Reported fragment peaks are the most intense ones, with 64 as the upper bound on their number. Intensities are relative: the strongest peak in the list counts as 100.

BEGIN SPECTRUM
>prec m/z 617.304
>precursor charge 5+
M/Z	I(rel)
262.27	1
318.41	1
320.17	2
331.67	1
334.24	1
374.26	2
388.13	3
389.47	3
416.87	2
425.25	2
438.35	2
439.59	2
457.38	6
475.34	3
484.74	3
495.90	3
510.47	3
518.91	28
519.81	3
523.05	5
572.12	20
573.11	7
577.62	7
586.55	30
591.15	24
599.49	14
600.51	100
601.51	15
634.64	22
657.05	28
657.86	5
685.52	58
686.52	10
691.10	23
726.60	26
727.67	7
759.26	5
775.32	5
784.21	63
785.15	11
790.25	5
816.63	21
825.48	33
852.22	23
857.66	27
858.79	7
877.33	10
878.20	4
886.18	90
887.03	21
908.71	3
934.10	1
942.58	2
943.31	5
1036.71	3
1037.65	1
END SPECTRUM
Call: DR[+10.0083]HENIGFGYIGFDALNYIVHHDSFK[+8.0142] 0.99
Elemental formula: C129[13C]12H198N32[15N]6O40
Protein match: Probable endonuclease 4 (nfo, A6QHA0)
Location: 226-251
Measured neutral mass: 3081.484 Da
Peak labels:
y8++ 495.90
b9++ 518.91
y13+++ 523.05
y14+++ 572.12
y15+++ 591.15
b10++ 600.51
y10++ 634.64
b11++ 657.05
b12++ 685.52
y11++ 691.10
y12++ 726.60
b6 775.32
y13++ 784.21
b14++ 816.63
b15++ 852.22
y14++ 857.66
y7 877.33
y7 iso1 878.20
y15++ 886.18
b16++ 908.71

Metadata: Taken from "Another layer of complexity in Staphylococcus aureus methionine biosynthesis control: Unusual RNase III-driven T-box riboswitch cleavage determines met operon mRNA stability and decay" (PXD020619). organism=Staphylococcus aureus subsp. aureus str. Newman. The sample: strain: Newman; material: cells; medium: chemically defined medium without methionine; treatment: methionine addition after methionine deprivation; dose: 10 mM methionine. Peptides were generated by digestion with trypsin. Fragment m/z values are accurate only to about 0.5.